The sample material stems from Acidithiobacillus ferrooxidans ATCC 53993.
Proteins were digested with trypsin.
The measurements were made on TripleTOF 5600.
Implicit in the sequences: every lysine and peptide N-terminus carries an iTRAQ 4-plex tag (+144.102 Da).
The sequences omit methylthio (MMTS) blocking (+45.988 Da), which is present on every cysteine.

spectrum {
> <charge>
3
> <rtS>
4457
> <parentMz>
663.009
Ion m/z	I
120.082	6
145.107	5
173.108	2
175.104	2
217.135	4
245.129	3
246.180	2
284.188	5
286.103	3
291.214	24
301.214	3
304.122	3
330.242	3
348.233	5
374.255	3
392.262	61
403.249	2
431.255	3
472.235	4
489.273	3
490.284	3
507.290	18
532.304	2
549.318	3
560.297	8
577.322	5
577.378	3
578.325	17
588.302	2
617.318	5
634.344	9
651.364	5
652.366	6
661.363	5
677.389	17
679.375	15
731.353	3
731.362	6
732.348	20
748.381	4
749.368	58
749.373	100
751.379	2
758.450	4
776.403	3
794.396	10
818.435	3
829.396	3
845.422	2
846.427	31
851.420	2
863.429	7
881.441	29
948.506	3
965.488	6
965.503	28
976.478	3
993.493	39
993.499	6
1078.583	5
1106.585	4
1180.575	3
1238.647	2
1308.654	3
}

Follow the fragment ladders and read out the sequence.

Precursor at m/z 663.009 and 3+, hence neutral mass 1986.005 Da.

y ions: C-terminus first, starting mass water plus a proton (19.018):
y1 291.214: +272.196 = K(+144.10)
y2 392.262: +101.048 = T
y3 507.290: +115.028 = D
y4 578.325: +71.035 = A
y5 679.375: +101.050 = T
y6 794.396: +115.021 = D
y7 881.441: +87.045 = S
y ion 1238.647: +357.206 = a gap, left open
Gap from the last y ion to MH+: 748.37 = a gap, left open

b ladder, starting at 1.007 for a proton, read from the N-terminus:
b1 301.214: +300.207 = R with the terminal +144.10
b3 577.322: +276.108 = a gap that fits E + F (order open)
b4 634.344: +57.022 = G
b5 749.368: +115.024 = D
b6 846.427: +97.059 = P
b7 993.493: +147.066 = F
b8 1106.585: +113.092 = L/I
b10 1308.654: +202.069 = a gap that fits A + M, or D + S (order open)

Result: R[276.108 Da]GDPFLSDTADTK, incomplete where a mass is shown. L stands for leucine or isoleucine, which have the same mass.

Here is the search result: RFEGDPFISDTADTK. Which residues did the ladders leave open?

Gap 276.108 -> FE (276.111)
Whole peptide: calculated 1985.994 Da, measured 1986.005.

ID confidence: near certain, 99%
Peak identities: [(120.08, "imm(F)"), (217.14, "internal-PF-CO"), (245.13, "internal-PF"), (291.21, "y1"), (301.21, "b1"), (374.26, "y2-H2O"), (392.26, "y2"), (431.26, "b2-NH3"), (489.27, "y3-H2O"), (507.29, "y3"), (549.32, "a3"), (560.30, "b3-NH3"), (577.32, "b3"), (578.33, "y4"), (588.30, "b9-H2O++"), (617.32, "b4-NH3"), (634.34, "b4"), (661.36, "y5-H2O"), (679.38, "y5"), (731.36, "b5-H2O"), (732.35, "b5-NH3"), (749.37, "b5"), (776.40, "y6-H2O"), (794.40, "y6"), (818.44, "a6"), (829.40, "b6-NH3"), (846.43, "b6"), (863.43, "y7-H2O"), (881.44, "y7"), (965.50, "a7"), (976.48, "b7-NH3"), (993.49, "b7"), (1078.58, "a8"), (1106.59, "b8"), (1238.65, "y10"), (1308.65, "b10")]